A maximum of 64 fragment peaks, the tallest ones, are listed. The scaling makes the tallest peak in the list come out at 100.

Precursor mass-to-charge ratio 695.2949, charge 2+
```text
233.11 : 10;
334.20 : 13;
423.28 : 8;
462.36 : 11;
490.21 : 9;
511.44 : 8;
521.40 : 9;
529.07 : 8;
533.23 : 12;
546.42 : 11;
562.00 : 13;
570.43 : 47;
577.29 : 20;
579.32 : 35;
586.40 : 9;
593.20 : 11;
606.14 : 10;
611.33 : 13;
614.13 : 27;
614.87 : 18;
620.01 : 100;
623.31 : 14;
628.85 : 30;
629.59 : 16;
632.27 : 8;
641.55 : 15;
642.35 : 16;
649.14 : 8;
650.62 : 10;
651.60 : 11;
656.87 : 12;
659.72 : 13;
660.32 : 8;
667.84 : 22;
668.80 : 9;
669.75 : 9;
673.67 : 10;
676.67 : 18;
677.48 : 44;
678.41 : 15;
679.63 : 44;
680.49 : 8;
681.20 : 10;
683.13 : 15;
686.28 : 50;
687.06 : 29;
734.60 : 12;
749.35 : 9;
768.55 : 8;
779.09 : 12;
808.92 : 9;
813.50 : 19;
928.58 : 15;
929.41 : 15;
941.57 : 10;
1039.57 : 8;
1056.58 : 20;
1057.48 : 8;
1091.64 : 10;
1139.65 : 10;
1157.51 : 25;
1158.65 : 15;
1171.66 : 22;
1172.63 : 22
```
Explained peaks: 233.11 = y2, 641.55 = y6, 813.50 = y8, 928.58 = y9, 1171.66 = y11, 586.40 = y11^2, 462.36 = b4, 577.29 = b5, 749.35 = b7, 1157.51 = b11, 579.32 = b11^2, 628.85 = b12^2, 1139.65 = b11-18, 620.01 = b12-18^2, 334.20 = b3 or y3, 1039.57 = b10-17 or y10-17, 1056.58 = y10 or b10, 686.28 = precursor-18^2, 1158.65 = b11 M+1
Suggested sequence: AFDQDGDGHITVD [almost certain, 99%]
Modified residues: none; Error: -6.6 ppm; Backbone bonds with an ion: 6 of 12; From protein: Calmodulin-like protein 5 (CALML5, Q9NZT1); Order taken from the database: A1-F2, D3-Q4, G6-D7, G8-T11

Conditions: Organism: Homo sapiens. Proteins were subjected to digestion with trypsin. Instrument: LTQ Orbitrap Velos (fragmentation by CID). MS2 resolution: low (0.5 m/z tolerance).